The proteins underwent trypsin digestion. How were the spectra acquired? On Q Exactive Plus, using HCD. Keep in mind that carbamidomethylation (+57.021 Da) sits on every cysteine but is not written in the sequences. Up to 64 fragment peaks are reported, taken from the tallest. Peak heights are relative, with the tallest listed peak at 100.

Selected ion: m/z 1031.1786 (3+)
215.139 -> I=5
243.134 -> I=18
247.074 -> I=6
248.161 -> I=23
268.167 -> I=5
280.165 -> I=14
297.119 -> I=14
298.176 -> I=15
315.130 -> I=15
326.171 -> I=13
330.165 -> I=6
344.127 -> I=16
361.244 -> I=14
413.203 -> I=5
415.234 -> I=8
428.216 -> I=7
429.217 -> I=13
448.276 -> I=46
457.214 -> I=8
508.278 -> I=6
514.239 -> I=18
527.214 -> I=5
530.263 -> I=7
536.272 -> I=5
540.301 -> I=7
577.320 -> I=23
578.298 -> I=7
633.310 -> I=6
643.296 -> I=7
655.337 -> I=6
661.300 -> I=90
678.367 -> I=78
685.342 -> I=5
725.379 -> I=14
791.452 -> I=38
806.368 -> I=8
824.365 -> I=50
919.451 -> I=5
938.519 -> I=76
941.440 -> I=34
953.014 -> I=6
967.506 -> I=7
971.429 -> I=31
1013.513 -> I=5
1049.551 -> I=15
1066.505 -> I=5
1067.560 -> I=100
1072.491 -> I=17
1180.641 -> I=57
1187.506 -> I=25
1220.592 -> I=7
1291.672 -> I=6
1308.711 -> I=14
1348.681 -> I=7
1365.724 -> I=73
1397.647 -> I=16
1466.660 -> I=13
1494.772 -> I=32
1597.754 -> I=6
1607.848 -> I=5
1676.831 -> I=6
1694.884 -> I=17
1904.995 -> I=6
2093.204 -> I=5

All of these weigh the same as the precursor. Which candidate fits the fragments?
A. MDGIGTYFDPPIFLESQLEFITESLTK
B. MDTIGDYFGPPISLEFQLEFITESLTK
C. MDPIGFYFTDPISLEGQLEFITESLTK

Answer: C

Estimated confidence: 99%
Annotation: internal IT (215.139) | internal LE (243.134) | b2 (247.074) | y2 (248.161) | internal PIG (268.167) | internal PIS-18 (280.165) | internal EGQ-18 (297.119) | internal PIS (298.176) | internal EGQ (315.130) | internal DPI (326.171) | internal SLE (330.165) | b3 (344.127) | y3 (361.244) | internal DPIS (413.203) | internal PIGF (415.234) | internal LEGQ (428.216) | a4 (429.217) | y4 (448.276) | b4 (457.214) | internal YFTD (527.214) | internal PISLE (540.301) | y5 (577.320) | internal PIGFY (578.298) | a6 (633.310) | b6-18 (643.296) | b6 (661.300) | y6 (678.367) | y7 (791.452) | b7 (824.365) | y8 (938.519) | y17^2+ (953.014) | b8 (971.429) | y9-18 (1049.551) | y9 (1067.560) | y10 (1180.641) | b10 (1187.506) | y11-17 (1291.672) | y11 (1308.711) | y12 (1365.724) | b12 (1397.647) | b13-18 (1466.660) | y13 (1494.772) | b14 (1597.754) | y14 (1607.848) | y15 (1694.884)